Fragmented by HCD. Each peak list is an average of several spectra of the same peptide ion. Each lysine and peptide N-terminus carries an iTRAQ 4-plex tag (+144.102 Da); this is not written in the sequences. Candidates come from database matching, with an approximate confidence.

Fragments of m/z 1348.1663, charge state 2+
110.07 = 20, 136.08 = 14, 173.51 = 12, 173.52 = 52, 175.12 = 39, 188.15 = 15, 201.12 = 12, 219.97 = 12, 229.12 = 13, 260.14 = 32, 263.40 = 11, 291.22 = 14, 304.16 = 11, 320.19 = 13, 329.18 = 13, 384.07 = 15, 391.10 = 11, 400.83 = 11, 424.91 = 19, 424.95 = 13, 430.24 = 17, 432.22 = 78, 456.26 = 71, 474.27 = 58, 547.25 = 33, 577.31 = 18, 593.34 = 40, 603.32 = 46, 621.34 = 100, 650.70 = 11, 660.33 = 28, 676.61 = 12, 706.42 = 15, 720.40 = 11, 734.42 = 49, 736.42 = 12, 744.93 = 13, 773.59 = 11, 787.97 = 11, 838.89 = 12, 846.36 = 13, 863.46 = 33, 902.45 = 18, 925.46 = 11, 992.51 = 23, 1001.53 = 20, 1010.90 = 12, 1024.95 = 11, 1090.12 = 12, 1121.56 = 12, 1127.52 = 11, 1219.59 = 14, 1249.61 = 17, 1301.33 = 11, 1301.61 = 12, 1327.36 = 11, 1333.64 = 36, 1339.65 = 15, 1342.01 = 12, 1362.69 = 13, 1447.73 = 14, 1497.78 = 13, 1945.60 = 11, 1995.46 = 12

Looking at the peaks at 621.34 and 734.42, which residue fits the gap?
Difference 113.08, in line with leucine or isoleucine (L/I) (residue mass 113.08).

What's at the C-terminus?
Arginine (R).

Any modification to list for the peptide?
No reportable modification.

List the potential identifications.
DLTFIEEQEINSMVELIDQER (high)

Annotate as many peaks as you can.
621.34 (b_4); 432.22 (y_3); 456.26 (b_3-H2O); 474.27 (b_3); 734.42 (b_5); 603.32 (b_4-H2O); 593.34 (a_4); 175.12 (y_1); 1333.64 (y_11); 863.46 (b_6); 547.25 (y_4); 260.14 (b_1); 660.33 (y_5); 992.51 (b_7); 1001.53 (y_8); 902.45 (y_7); 1249.61 (b_9); 1339.65 (precursor-NH3²⁺); 706.42 (a_5); 1219.59 (y_10); 1362.69 (b_10); 229.12 (VE internal); 201.12 (VE-CO internal); 304.16 (y_2)

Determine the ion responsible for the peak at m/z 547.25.
It is y_4 at m/z 547.25: the last 4 residues (DQER), charge 1+.

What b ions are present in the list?
b1, b3, b4, b5, b6, b7, b9 and b10.

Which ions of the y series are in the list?
y1, y2, y3, y4, y5, y7, y8, y10 and y11.